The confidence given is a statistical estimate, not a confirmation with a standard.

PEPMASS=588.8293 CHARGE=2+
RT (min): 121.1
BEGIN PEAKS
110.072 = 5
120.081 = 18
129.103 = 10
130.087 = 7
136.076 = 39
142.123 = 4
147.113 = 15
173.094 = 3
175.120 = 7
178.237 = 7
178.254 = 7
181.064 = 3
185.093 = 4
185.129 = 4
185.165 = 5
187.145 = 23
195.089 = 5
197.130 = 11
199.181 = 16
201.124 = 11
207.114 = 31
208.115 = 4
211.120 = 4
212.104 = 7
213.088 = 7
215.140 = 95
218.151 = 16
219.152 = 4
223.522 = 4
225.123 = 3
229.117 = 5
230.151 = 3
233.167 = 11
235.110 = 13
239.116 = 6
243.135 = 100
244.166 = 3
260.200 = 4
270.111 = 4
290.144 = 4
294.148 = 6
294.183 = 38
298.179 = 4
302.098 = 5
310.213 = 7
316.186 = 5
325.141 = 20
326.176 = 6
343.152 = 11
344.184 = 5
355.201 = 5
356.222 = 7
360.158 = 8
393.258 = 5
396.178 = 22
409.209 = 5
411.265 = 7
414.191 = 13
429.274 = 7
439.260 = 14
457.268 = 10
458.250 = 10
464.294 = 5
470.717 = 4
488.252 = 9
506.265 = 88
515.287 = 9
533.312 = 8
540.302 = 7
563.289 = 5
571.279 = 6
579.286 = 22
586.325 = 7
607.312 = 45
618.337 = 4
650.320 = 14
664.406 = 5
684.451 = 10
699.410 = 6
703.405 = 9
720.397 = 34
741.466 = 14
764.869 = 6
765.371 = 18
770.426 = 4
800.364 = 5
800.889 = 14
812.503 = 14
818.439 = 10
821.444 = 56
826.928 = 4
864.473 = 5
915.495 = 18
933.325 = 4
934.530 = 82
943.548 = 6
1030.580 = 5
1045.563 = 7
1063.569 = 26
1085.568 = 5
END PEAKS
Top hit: IELTITPDFK
Estimated probability: 99%
Not ruled out: n/a
Modifications: none
Chemical formula: C55H89N11O17
Theoretical neutral mass: 1175.6438 Da
Error: +0.2 ppm
Species: Caenorhabditis elegans
Observed mass: 1175.644 Da
Order not fixed by the main ion series: none
Annotation: 120.081 [immonium F] | 129.103 [y1-H2O] | 130.087 [y1-NH3] | 147.113 [y1] | 185.093 [internal PD-CO] | 213.088 [internal PD] | 215.140 [a2] | 225.123 [b2-H2O] | 243.135 [b2] | 294.183 [y2] | 298.179 [internal TIT-H2O] | 316.186 [internal TIT] | 344.184 [internal ELT] | 356.222 [b3] | 360.158 [internal PDF] | 409.209 [y3] | 429.274 [a4] | 439.260 [b4-H2O] | 457.268 [b4] | 488.252 [y4-H2O] | 506.265 [y4] | 607.312 [y5] | 720.397 [y6] | 821.444 [y7] | 934.530 [y8] | 1045.563 [y9-H2O] | 1063.569 [y9]

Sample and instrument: Taxonomy: Caenorhabditis elegans. The sample: material: whole body; genotype: wild type; treatment: Pseudomonas lurida MYb11; time: 12 h post L4 (young adult); medium: peptone-free medium plates. Peptides were generated by digestion with trypsin. Instrument: Orbitrap Fusion Lumos, HCD.